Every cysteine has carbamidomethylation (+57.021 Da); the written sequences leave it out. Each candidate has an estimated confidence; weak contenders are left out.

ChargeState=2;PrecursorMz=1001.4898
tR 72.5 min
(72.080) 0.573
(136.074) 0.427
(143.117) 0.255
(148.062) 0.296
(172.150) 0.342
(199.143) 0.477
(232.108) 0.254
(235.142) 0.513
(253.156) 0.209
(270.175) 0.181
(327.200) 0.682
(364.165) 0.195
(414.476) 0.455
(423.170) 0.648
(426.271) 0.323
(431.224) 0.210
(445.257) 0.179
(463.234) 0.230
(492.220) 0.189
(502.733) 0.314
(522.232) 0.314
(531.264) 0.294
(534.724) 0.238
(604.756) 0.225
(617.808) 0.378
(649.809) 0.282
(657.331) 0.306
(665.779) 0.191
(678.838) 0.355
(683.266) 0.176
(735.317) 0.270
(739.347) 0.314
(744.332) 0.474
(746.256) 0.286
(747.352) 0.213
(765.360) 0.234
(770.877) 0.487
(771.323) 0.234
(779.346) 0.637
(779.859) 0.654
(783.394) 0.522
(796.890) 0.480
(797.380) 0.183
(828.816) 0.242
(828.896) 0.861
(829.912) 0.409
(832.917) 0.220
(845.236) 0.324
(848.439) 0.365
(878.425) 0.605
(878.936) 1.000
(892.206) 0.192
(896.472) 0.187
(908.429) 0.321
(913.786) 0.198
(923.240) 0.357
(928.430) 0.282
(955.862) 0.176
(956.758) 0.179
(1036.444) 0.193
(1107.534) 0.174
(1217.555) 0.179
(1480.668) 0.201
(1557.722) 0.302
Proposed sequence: YVCVPHEQLGM(ox)VGAVVVE
Confidence in the match: 0.90
Modified residues: oxidation on M11
Chemical formula: C88H140N22O27S2
Monoisotopic mass: 2000.9700 Da
Precursor error: -2.5 ppm
Taxon: Haloferax mediterranei
Residues whose order the peaks leave open: Y1-C3, P5-A14
Annotated peaks:
(72.080) 0.573 = imm(V)
(136.074) 0.427 = imm(Y)
(143.117) 0.255 = none
(148.062) 0.296 = y1
(172.150) 0.342 = none
(199.143) 0.477 = none
(232.108) 0.254 = none
(235.142) 0.513 = a2
(253.156) 0.209 = none
(270.175) 0.181 = none
(327.200) 0.682 = int VGAV
(364.165) 0.195 = none
(414.476) 0.455 = none
(423.170) 0.648 = b3
(426.271) 0.323 = none
(431.224) 0.210 = none
(445.257) 0.179 = y4
(463.234) 0.230 = none
(492.220) 0.189 = int PHEQ
(502.733) 0.314 = none
(522.232) 0.314 = b4
(531.264) 0.294 = none
(534.724) 0.238 = none
(604.756) 0.225 = none
(617.808) 0.378 = none
(649.809) 0.282 = none
(657.331) 0.306 = none
(665.779) 0.191 = none
(678.838) 0.355 = none
(683.266) 0.176 = none
(735.317) 0.270 = b13-17^2
(739.347) 0.314 = none
(744.332) 0.474 = none
(746.256) 0.286 = none
(747.352) 0.213 = none
(765.360) 0.234 = none
(770.877) 0.487 = none
(771.323) 0.234 = none
(779.346) 0.637 = none
(779.859) 0.654 = none
(783.394) 0.522 = none
(796.890) 0.480 = none
(797.380) 0.183 = none
(828.816) 0.242 = none
(828.896) 0.861 = b15^2
(829.912) 0.409 = none
(832.917) 0.220 = none
(845.236) 0.324 = none
(848.439) 0.365 = none
(878.425) 0.605 = b16^2
(878.936) 1.000 = none
(892.206) 0.192 = none
(896.472) 0.187 = none
(908.429) 0.321 = none
(913.786) 0.198 = none
(923.240) 0.357 = none
(928.430) 0.282 = none
(955.862) 0.176 = none
(956.758) 0.179 = none
(1036.444) 0.193 = none
(1107.534) 0.174 = none
(1217.555) 0.179 = none
(1480.668) 0.201 = none
(1557.722) 0.302 = b14

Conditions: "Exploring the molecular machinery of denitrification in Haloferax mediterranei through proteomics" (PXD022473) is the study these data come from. Sample from Haloferax mediterranei ATCC 33500. The study characterises the membrane proteome of the haloarchaeon Haloferax mediterranei grown anaerobically with nitrate (denitrifying conditions). Membranes were solubilised with Triton X-100 into micelles, which were enriched for denitrification enzymes by two anion-exchange chromatography steps, and the crude extract and eluates were analysed by LC-MS/MS. Recorded for this sample: strain: R-4 (ATCC 33500); material: membrane fraction (detergent micelles); genotype: wild type; treatment: anaerobic with 50 mM nitrate (denitrifying); time: 6 days anaerobic incubation; medium: 20% salt water with 0.5% yeast extract; extract: Triton X-100 solubilised membrane proteins; method: reversed-phase peptide LC, positive ESI QTOF, Auto MS/MS. Digestion of the proteins employed trypsin. Tandem mass spectra were obtained by CID.